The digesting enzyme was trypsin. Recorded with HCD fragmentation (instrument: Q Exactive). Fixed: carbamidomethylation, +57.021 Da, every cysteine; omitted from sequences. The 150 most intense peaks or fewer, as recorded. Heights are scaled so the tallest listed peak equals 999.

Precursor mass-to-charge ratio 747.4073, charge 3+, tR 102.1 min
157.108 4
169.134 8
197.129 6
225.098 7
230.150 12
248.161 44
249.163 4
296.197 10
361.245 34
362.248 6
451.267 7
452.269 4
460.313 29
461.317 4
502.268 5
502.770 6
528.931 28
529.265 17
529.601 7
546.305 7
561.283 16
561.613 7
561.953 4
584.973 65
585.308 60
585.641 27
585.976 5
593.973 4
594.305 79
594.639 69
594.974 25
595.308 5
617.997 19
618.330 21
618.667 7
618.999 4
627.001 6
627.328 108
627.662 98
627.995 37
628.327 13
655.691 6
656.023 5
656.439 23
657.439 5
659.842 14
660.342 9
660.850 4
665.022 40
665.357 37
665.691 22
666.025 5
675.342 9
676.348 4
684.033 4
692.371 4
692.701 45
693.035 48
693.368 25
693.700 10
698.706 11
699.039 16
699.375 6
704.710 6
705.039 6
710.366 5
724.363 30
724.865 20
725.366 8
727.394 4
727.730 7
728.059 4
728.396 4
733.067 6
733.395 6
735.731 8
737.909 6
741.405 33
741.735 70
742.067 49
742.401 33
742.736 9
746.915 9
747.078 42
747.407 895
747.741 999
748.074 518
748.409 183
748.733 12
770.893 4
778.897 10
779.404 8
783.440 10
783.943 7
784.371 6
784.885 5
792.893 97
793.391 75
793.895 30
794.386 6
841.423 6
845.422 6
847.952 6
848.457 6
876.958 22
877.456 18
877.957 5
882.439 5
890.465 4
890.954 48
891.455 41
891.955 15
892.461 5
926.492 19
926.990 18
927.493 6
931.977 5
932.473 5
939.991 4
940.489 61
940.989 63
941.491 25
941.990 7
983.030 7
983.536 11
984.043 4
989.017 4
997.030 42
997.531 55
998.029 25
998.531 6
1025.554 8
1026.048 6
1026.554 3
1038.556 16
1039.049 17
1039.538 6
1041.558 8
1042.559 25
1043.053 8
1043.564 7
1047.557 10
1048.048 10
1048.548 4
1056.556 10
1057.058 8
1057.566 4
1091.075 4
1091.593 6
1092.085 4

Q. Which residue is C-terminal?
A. Lysine (K).

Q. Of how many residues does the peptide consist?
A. Residues: 19.

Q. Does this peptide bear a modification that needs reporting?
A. Yes. Reportable: deamidation on Q11.

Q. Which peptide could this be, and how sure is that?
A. RFLEEATRVSQ(deam)EHPVVLTK - probable, 95%

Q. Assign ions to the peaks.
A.
ion	m/z
y2	248.161
y3	361.245
y4	460.313
y6	656.439
y14^2+	783.440
y15^2+	847.952
y18^2+	1042.559
b4	546.305
b5	675.342
b8^2+	502.268
b11^2+	659.842
b12^2+	724.363
b13^2+	792.893
b14^2+	841.423
b15^2+	890.954
b16^2+	940.489
b17^2+	997.030
b18^2+	1047.557
y2-H2O	230.150
b13-NH3^2+	784.371
b15-NH3^2+	882.439
b16-NH3^2+	931.977
b18-H2O^2+	1038.556
precursor-H2O^3+	741.405
precursor-NH3^3+	741.735
precursor^3+	747.407
PV-CO internal	169.134
PV internal	197.129
PVV internal	296.197
y2 M+1	249.163
y3 M+1	362.248
y4 M+1	461.317
b8^2+ M+1	502.770
y6 M+1	657.439
b11^2+ M+1	660.342
b5 M+1	676.348
b12^2+ M+1	724.865
b12^2+ M+2	725.366
precursor-NH3^3+ M+1	742.067
precursor-NH3^3+ M+2	742.401
precursor-NH3^3+ M+3	742.736
precursor^3+ M+1	747.741
precursor^3+ M+2	748.074
precursor^3+ M+3	748.409
y14^2+ M+1	783.943
b13^2+ M+1	793.391
b13^2+ M+2	793.895
y15^2+ M+1	848.457
b15^2+ M+1	891.455
b15^2+ M+2	891.955
b15^2+ M+3	892.461
b16-NH3^2+ M+1	932.473
b16^2+ M+1	940.989
b16^2+ M+2	941.491
b16^2+ M+3	941.990
b17^2+ M+1	997.531
b17^2+ M+2	998.029
b17^2+ M+3	998.531
b18-H2O^2+ M+1	1039.049
y18^2+ M+1	1043.053
y18^2+ M+2	1043.564

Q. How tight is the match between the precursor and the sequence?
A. Expected m/z 747.4060; deviation +1.8 ppm.